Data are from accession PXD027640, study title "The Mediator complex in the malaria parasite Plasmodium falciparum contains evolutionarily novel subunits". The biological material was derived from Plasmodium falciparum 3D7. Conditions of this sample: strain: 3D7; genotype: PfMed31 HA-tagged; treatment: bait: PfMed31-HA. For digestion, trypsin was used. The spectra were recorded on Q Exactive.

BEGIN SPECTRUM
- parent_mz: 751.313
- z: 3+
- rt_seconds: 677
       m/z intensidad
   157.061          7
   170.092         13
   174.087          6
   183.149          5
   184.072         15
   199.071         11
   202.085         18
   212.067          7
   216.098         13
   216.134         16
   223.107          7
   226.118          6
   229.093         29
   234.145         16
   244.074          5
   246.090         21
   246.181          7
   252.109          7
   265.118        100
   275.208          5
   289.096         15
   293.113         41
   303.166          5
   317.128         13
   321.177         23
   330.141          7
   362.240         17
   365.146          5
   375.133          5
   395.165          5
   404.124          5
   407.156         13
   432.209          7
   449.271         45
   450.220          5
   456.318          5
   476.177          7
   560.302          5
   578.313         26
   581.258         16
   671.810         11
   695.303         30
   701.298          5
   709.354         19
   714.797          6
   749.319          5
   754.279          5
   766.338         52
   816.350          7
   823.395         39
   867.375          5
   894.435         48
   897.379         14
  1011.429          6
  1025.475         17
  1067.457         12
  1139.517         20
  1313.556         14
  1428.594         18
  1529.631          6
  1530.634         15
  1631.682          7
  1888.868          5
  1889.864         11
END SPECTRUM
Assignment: YENNTTTDC[+71.0371]NMANMESSKK
Estimated confidence: 90%
Could also be: none
Modifications: propionamide on C9
Elemental formula: C88H142N26O37S3
Theoretical neutral mass: 2250.9191 Da
Bond coverage: 14 of 18
Species: Plasmodium falciparum
Order taken from the database: Y1-E2, N4-T6
Fragment annotation: 216.098 int NT, 216.134 y4-H2O 2+, 229.093 int NN, 246.090 int NM, 265.118 a2, 275.208 y2, 289.096 int C[+71.0371]N, 293.113 b2, 303.166 int SSK, 317.128 int NMA, 330.141 int NNT, 362.240 y3, 375.133 int NME, 404.124 int DC[+71.0371]N, 407.156 b3, 432.209 int ESSK, 449.271 y4, 560.302 y5-H2O, 578.313 y5, 709.354 y6, 714.797 y12 2+, 823.395 y7, 894.435 y8, 1025.475 y9, 1139.517 y10, 1313.556 y11, 1428.594 y12, 1529.631 y13